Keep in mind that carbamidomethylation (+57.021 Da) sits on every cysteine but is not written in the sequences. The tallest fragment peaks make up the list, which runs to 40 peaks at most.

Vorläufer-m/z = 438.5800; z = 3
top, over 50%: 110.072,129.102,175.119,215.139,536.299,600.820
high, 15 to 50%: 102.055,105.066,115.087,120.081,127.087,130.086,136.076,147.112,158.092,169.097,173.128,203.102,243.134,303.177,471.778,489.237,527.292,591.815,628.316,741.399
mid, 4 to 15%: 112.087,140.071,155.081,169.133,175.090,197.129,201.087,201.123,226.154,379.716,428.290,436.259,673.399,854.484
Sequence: LEEALLRGEGAR [0.90]
PTMs: none | Intensity explained: 56% | Taxon: Homo sapiens | Order not shown by the fragments: L6-R7, G8-E9, G10-A11
Interpreted peaks: {"175.119": "y1", "303.177": "y3", "489.237": "y5", "379.716": "y7^2", "436.259": "y8^2", "471.778": "y9^2", "536.299": "y10^2", "600.820": "y11^2", "243.134": "b2", "158.092": "y1-NH3", "628.316": "y6-NH3", "741.399": "y7-NH3", "854.484": "y8-NH3", "527.292": "y10-H2O^2", "591.815": "y11-H2O^2", "215.139": "a2", "201.087": "internal EA", "102.055": "immonium E", "112.087": "immonium R-NH3"}

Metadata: Sample from Homo sapiens. Experimental condition: material: peripheral blood mononuclear cells; treatment: inflammatory stimulation plus dexamethasone; extract: nuclear proteins; method: Q Exactive LC-MS/MS. The digesting enzyme was trypsin. Note that fragmentation was by HCD.